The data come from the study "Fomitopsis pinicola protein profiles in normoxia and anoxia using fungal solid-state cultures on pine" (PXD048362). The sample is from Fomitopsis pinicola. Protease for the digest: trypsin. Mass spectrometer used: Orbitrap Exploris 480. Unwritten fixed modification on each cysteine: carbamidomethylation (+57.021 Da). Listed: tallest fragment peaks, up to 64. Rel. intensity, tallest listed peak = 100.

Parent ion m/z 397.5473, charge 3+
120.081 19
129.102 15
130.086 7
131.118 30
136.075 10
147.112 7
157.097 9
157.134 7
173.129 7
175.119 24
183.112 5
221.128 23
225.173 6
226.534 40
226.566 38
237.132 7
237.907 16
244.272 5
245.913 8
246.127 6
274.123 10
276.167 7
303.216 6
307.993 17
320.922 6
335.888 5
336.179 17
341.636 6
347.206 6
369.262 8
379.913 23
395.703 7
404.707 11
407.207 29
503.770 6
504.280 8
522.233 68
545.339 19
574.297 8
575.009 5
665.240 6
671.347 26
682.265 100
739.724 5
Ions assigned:
  175.119 y1
  574.297 y5
  671.347 y6
  336.179 y6 2+
  404.707 y7 2+
  503.770 y9 2+
  395.703 y7-H2O 2+
  157.097 a2
Peptide matches:
- SPVVHPGDVQR | 0.99
Modifications: none; Monoisotopic mass: 1189.6204 Da; Explained intensity: 16%; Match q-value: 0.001; Precursor neutral mass: 1189.620 Da; Stretches of unproven order: S1-P2, G7-Q10